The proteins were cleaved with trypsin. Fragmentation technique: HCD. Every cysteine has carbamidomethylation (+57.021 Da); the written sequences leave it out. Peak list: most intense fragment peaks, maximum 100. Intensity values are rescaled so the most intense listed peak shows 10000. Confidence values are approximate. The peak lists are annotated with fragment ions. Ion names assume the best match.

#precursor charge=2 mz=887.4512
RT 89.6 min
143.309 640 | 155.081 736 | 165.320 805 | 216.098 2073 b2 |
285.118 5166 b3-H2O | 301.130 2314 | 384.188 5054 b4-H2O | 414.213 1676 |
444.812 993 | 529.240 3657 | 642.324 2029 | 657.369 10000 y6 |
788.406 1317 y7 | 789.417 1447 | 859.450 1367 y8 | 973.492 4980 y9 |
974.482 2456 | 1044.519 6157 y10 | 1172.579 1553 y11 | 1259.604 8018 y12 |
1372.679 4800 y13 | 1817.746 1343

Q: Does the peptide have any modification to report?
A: No, nothing to report.

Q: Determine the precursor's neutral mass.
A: 1772.888 Da, which is the difference m/z − 1.00728 multiplied by 2.

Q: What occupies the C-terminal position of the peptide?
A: Arginine [R].

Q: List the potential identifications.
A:
  NTSVLSQANAMPNSALR | 99%

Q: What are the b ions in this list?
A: b2.

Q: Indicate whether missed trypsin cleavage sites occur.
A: None were missed.

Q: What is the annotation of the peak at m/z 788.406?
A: Peak at m/z 788.406, assigned y7: the last 7 residues (MPNSALR), charge 1+.

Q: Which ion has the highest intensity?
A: Assignment for m/z 657.369: y6, i.e. the last 6 residues (PNSALR), charge 1+.